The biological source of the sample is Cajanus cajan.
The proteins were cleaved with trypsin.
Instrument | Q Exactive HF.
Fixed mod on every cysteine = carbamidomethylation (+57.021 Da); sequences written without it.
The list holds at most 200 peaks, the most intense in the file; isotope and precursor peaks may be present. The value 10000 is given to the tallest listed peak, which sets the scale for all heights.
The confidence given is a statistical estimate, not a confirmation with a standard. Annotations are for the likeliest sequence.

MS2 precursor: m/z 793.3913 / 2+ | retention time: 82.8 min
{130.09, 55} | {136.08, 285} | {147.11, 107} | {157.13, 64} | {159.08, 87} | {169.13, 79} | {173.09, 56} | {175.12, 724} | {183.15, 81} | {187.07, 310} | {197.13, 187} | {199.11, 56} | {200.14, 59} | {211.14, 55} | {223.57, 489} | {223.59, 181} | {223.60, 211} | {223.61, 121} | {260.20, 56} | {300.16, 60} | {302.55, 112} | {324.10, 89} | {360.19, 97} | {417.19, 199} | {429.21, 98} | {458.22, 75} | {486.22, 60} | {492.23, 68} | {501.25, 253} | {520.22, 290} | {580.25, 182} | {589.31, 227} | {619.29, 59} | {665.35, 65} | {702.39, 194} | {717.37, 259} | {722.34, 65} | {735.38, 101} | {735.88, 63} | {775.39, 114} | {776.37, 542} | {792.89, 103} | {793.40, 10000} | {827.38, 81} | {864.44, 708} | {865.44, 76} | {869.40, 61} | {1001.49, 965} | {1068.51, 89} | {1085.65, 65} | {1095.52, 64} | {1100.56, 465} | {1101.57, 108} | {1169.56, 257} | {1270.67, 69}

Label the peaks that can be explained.
175.12 [y1] | 589.31 [y4] | 717.37 [y5] | 864.44 [y6] | 1001.49 [y7] | 501.25 [y7(2+)] | 1100.56 [y8] | 1270.67 [y10] | 187.07 [b2] | 486.22 [b5] | 722.34 [b7] | 159.08 [a2] | 458.22 [a5] | 300.16 [internal EGL] | 865.44 [y6 iso1] | 1101.57 [y8 iso1]

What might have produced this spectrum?
GEEGLVHFQWLDR 0.99